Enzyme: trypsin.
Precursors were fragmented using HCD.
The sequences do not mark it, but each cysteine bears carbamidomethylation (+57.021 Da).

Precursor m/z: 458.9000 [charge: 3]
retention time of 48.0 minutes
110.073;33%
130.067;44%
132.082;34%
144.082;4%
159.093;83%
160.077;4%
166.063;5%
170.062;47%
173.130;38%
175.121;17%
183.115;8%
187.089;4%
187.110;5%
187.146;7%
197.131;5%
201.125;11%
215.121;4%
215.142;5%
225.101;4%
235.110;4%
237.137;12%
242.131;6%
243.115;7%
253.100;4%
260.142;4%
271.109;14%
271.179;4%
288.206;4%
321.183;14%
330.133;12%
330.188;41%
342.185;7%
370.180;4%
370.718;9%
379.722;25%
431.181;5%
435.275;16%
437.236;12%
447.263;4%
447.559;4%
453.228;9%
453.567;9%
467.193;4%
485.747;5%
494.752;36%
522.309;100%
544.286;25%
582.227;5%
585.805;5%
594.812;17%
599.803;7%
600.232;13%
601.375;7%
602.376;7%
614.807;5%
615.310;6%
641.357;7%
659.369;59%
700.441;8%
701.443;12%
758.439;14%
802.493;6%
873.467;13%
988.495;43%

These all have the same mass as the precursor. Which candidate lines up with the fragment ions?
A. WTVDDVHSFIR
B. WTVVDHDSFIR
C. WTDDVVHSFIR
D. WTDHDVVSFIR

A
Matching b and y ions: 14 for A, 8 for B, 10 for C and 6 for D.

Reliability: confident
Ion assignments:
110.073	imm H
159.093	imm W
173.130	int TV-CO
175.121	y1
183.115	int TV-H2O
201.125	int TV
225.101	int HS
235.110	int SF
237.137	int VH
260.142	a2
271.179	y2-NH3
288.206	y2
321.183	y5-H2O++
330.133	int VDD
330.188	y5++
370.718	y6-H2O++
379.722	y6++
431.181	int TVDD
435.275	y3
437.236	y7++
453.228	parent-NH3+++
453.567	parent-NH3+++ M+1
467.193	int DDVH
485.747	y8-H2O++
494.752	y8++
522.309	y4
544.286	y9++
585.805	y10-H2O++
594.812	y10++
641.357	y5-H2O
659.369	y5
758.439	y6
873.467	y7
988.495	y8